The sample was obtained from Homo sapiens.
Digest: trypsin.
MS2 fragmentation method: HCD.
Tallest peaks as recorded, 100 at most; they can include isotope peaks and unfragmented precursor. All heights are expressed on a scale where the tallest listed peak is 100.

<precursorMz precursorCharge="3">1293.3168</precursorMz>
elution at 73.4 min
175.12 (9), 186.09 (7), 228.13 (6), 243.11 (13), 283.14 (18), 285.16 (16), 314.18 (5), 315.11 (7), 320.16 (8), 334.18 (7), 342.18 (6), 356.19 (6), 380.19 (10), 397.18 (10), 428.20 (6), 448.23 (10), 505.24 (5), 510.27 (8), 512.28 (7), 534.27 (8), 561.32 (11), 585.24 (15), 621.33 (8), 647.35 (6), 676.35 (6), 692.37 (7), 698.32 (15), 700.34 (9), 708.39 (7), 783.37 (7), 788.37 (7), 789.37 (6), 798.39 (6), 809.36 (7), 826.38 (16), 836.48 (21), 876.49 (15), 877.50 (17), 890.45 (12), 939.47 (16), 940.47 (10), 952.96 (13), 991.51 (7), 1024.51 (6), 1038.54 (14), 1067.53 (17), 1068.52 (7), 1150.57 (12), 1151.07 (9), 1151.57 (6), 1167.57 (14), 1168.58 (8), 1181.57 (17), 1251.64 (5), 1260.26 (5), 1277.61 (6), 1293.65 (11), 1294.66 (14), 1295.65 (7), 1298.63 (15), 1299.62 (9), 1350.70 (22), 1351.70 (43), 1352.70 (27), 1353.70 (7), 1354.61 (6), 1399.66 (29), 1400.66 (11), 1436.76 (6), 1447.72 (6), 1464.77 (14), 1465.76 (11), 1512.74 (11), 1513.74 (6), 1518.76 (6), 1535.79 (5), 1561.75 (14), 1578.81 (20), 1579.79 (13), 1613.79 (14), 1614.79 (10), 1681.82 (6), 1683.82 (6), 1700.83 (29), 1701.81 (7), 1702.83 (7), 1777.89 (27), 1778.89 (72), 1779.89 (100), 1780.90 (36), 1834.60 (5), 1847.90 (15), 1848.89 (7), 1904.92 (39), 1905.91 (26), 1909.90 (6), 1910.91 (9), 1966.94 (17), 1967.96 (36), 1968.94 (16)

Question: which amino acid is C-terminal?
R, arginine.

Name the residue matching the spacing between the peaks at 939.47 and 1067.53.
The observed gap, 128.06, agrees with the residue mass of glutamine (Q), 128.06.

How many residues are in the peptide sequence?
Residues: 33.

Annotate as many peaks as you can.
175.12: y1
186.09: int. AN
228.13: int. NL
243.11: int. QN
283.14: int. NPA
285.16: int. NLG
356.19: int. LQN
380.19: int. EHL
397.18: int. NPAN
448.23: y3
534.27: b8^2
561.32: y4
585.24: b4
676.35: b11^2
698.32: b5
700.34: y11^2
708.39: y5
798.39: y13-H2O^2
809.36: b6-NH3
826.38: b6
836.48: y6
939.47: b7
940.47: b7 iso1
952.96: y16^2
1038.54: y8
1067.53: b8
1068.52: b8 iso1
1150.57: y20^2
1151.07: y20^2 iso1
1151.57: y20^2 iso2
1167.57: y9
1168.58: y9 iso1
1181.57: b9
1277.61: b10-NH3
1298.63: y10
1399.66: y11
1400.66: y11 iso1
1436.76: a12
1447.72: b12-NH3
1464.77: b12
1512.74: y12
1513.74: y12 iso1
1578.81: b13
1613.79: y13
1614.79: y13 iso1
1683.82: y14-NH3
1700.83: y14
1847.90: y15
1848.89: y15 iso1
1904.92: y16
1905.91: y16 iso1

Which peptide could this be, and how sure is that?
1. [+43.0058]-FQEHLQLQNLGINPANIGFSTLTMESDKFIC[+57.0215]IR 99%

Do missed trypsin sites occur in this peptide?
1 left uncut: after K28.

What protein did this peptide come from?
Clathrin heavy chain 1 (CLTC, Q00610), residues 9 to 41.

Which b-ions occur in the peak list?
b4, b5, b6, b7, b8, b9, b11, b12 and b13.